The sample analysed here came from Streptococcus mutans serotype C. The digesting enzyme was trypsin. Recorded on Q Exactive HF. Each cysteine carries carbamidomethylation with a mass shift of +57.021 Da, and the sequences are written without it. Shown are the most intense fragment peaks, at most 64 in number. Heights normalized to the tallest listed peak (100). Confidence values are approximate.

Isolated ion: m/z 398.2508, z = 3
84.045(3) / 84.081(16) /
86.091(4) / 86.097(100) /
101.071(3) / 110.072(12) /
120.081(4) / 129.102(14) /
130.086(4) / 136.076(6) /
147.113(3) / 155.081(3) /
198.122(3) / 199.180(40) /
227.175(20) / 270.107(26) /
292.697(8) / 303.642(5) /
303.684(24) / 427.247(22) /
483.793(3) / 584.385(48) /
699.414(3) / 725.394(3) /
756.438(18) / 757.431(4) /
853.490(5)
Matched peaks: imm. K-17 = 84.081; imm. L/I = 86.097; y1-18 = 129.102; y1-17 = 130.086; y1 = 147.113; internal-PG = 155.081; a2 = 199.180; b2 = 227.175; internal-PGD = 270.107; y5(2+) = 292.697; y8(2+) = 427.247; y9(2+) = 483.793; y5 = 584.385; y6 = 699.414; y7 = 756.438; y8 = 853.490
Top hit: ILLPGDPLRAK (confidence 99%)
Formula: C55H97N15O14 | Share of listed intensity explained: 82% | Bonds covered: 6 of 10 | Species: Streptococcus mutans | Observed mass: 1191.731 Da | Residues the ladder does not order: P7-A10